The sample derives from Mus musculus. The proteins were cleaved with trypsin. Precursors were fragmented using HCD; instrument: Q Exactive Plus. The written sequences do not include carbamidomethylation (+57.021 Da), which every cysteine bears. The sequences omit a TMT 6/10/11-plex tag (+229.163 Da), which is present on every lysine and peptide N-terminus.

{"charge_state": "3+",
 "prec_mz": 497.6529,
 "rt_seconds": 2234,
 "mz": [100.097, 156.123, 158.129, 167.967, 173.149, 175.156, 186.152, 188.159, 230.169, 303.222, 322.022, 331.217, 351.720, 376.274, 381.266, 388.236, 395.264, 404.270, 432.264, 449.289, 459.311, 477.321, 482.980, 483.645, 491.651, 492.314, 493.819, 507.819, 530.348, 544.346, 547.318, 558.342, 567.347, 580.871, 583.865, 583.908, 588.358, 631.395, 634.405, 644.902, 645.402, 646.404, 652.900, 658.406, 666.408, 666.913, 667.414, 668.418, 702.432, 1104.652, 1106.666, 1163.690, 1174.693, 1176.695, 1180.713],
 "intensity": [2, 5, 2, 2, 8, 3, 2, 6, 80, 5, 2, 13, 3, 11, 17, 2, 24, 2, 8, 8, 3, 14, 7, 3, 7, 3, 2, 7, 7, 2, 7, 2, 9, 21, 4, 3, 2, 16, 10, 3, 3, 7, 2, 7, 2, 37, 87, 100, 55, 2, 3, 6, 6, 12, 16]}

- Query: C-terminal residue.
  Lysine (K)

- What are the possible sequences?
  TTKPQTK
Estimated confidence: very strong, 99%

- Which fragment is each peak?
  y1 (376.274) | y2 (477.321) | y4 (702.432) | y4(2+) (351.720) | y5(2+) (530.348) | y6(2+) (580.871) | b1 (331.217) | b2 (432.264) | b3(2+) (395.264) | b5(2+) (507.819) | b6(2+) (558.342) | y2-H2O (459.311) | y3-NH3 (588.358) | a1 (303.222) | a2 (404.270) | precursor-H2O(3+) (491.651) | tag ion (230.169)